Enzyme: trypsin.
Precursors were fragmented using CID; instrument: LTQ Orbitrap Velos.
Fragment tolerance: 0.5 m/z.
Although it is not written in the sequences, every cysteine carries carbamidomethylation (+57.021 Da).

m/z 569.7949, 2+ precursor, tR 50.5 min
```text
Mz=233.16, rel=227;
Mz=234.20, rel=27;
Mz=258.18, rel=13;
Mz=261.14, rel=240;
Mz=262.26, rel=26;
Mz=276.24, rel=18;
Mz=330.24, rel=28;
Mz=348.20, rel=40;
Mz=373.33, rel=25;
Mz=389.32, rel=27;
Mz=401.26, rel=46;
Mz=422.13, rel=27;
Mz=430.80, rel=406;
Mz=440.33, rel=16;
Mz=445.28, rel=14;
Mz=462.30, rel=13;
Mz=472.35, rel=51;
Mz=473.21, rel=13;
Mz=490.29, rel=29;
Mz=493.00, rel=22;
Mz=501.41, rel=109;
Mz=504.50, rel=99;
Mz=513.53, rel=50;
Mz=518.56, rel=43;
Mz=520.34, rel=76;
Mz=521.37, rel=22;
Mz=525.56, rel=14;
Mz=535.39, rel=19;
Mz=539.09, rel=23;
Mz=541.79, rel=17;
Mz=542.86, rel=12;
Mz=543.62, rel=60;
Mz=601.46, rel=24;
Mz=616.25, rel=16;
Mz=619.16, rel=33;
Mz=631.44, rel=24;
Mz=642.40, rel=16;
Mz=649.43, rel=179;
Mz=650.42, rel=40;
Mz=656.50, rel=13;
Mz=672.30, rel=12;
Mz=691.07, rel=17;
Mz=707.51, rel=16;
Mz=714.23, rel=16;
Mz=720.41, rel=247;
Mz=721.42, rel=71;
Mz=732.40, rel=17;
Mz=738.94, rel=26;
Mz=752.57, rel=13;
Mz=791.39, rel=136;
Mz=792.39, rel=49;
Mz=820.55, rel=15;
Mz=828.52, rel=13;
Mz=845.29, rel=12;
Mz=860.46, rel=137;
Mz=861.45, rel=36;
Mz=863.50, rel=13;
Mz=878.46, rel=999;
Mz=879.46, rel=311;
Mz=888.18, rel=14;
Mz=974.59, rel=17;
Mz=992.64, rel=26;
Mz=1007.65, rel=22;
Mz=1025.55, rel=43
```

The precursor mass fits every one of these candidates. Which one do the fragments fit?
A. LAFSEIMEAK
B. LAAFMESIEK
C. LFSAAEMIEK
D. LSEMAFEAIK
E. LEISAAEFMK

(C)
Ion types: b and y; matched: 5 for A, 6 for B, 15 for C, 5 for D and 6 for E.

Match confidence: 99%
Fragment ions:
233.16 → a2
261.14 → b2
330.24 → b3-H2O
348.20 → b3
389.32 → y3
401.26 → b4-H2O
430.80 → y8-H2O 2+
472.35 → b5-H2O
473.21 → b5-H2O iso1
490.29 → b5
504.50 → y9-H2O 2+
520.34 → y4
521.37 → y4 iso1
601.46 → b6-H2O
631.44 → y5-H2O
649.43 → y5
650.42 → y5 iso1
720.41 → y6
721.42 → y6 iso1
791.39 → y7
792.39 → y7 iso1
860.46 → y8-H2O
863.50 → b8
878.46 → y8
879.46 → y8 iso1
992.64 → b9
1007.65 → y9-H2O
1025.55 → y9